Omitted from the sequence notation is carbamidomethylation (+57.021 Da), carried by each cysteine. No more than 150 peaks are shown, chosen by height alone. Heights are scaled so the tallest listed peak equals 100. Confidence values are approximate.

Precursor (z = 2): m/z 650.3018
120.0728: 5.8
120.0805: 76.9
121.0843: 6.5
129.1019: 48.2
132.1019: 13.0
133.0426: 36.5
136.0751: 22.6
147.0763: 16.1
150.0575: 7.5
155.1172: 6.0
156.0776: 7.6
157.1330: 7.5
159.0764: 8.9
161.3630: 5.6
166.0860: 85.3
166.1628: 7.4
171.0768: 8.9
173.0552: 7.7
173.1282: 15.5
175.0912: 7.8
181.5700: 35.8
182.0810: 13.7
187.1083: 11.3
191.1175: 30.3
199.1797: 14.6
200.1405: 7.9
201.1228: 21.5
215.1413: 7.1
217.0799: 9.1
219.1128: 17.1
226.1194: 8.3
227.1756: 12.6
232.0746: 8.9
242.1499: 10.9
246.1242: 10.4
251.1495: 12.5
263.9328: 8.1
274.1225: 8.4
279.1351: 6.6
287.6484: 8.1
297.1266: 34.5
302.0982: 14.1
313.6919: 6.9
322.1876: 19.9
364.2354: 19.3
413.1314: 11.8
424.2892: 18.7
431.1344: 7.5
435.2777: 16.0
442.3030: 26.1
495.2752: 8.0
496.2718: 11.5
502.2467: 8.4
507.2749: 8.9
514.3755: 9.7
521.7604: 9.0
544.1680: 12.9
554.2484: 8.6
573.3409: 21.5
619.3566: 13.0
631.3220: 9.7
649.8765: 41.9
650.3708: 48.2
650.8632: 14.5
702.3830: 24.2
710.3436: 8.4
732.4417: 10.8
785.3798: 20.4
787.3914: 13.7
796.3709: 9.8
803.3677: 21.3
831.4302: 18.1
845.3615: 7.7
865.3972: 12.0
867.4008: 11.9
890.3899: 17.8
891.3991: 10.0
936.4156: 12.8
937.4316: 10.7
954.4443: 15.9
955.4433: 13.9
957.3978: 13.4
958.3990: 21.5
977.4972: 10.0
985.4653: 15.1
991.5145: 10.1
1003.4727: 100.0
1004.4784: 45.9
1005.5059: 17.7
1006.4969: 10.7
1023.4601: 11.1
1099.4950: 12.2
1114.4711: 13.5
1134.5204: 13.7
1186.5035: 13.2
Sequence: LSKLMEEGDMF - firm, 99%
Theoretical neutral mass: 1298.5887 Da
Backbone bonds with an ion: 8 of 10
Species: Homo sapiens
Observed mass: 1298.589 Da
Fragment annotation: 120.0805 = immonium F | 121.0843 = immonium F iso1 | 166.0860 = y1 | 173.1282 = a2 | 201.1228 = b2 | 297.1266 = y2 | 302.0982 = int. EGD | 424.2892 = b4-H2O | 442.3030 = b4 | 502.2467 = b9 2+ | 573.3409 = b5 | 702.3830 = b6 | 831.4302 = b7 | 985.4653 = b9-H2O | 1003.4727 = b9 | 1004.4784 = b9 iso1 | 1099.4950 = y9 | 1134.5204 = b10 | 1186.5035 = y10

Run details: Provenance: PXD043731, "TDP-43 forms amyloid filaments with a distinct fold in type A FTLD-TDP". In terms of species, the sample is from Homo sapiens. The enzyme used for digestion was chymotrypsin. The mass spectrometer used was Orbitrap Eclipse, with HCD as the fragmentation method.